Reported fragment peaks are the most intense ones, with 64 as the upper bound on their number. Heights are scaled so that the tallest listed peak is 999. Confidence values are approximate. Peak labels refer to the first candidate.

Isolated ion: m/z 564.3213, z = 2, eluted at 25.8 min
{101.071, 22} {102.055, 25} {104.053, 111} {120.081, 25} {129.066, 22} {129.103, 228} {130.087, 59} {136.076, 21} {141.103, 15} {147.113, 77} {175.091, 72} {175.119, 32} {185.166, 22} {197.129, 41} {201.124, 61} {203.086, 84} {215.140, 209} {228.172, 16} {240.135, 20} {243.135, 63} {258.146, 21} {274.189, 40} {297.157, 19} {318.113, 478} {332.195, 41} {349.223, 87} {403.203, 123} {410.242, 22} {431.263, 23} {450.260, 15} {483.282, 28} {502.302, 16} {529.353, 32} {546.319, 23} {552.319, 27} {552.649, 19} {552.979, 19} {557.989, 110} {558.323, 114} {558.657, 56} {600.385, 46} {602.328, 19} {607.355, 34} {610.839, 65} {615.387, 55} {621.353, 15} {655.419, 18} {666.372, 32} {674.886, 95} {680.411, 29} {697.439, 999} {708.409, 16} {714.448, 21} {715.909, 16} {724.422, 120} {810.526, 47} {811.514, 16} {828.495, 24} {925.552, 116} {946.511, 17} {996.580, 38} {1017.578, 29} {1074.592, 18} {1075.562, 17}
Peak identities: 697.439 y7, 318.113 b3, 925.552 y9, 104.053 M immonium, 349.223 y7++, 203.086 b2, 175.091 a2, 810.526 y8, 600.385 y6, 996.580 y10, 175.119 y1, 529.353 y5, 680.411 y7-NH3, 410.242 int(PAGAL), 101.071 int(AG-CO), 129.066 int(AG), 297.157 int(PAGA)
Best match: MADIPAGALIR (confidence 99%)
Precursor error: +9.9 ppm
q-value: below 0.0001
From protein: Flagella basal body rod protein (DEACI_0244, A0A8S0WHV4)
Location: 164-174
Residues whose order the peaks leave open: G7-I10

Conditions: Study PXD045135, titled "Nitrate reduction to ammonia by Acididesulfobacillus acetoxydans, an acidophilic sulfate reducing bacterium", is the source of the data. Species of origin: Acididesulfobacillus acetoxydans. Sample conditions: strain: DSM 29876; material: cells; medium: anoxic basal medium with glycerol and yeast extract; time: mid-exponential phase; treatment: nitrate as electron acceptor (20 mM nitrate). Cleavage enzyme: trypsin. Which instrument and fragmentation? Orbitrap Exploris 480 and HCD.